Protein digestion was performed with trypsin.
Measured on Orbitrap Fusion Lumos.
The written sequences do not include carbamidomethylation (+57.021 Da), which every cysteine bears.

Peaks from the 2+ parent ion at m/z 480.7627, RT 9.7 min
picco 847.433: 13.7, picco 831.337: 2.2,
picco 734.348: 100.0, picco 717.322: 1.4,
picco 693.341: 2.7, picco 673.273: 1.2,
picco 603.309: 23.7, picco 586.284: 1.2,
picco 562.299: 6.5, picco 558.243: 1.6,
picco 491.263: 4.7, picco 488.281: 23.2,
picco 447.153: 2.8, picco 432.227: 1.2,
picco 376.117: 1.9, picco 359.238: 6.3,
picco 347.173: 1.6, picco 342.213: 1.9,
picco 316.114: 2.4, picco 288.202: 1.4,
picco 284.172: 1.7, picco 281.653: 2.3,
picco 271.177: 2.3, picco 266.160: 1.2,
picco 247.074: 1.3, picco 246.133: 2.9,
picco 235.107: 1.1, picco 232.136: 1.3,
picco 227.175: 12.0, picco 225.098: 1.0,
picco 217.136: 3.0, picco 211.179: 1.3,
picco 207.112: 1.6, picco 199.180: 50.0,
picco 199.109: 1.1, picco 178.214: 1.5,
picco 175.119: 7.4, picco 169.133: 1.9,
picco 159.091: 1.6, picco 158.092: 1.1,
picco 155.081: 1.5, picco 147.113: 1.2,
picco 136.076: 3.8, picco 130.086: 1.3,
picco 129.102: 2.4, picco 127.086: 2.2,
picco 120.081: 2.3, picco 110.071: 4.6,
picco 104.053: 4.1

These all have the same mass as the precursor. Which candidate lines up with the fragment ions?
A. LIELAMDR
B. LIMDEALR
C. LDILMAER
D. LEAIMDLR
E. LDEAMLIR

Option B. Totals of matched b and y ions: 4 for A, 8 for B, 2 for C, 3 for D and 3 for E.

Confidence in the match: 99%
Fragment matches: y1 = 175.119; y2 = 288.202; y3 = 359.238; y4 = 488.281; y5 = 603.309; y6 = 734.348; y7 = 847.433; b2 = 227.175; y1-NH3 = 158.092; y2-NH3 = 271.177; y3-NH3 = 342.213; y5-NH3 = 586.284; y6-NH3 = 717.322; a2 = 199.180; MD internal = 247.074; DEA internal = 316.114; MDE internal = 376.117; MDEA internal = 447.153; M immonium = 104.053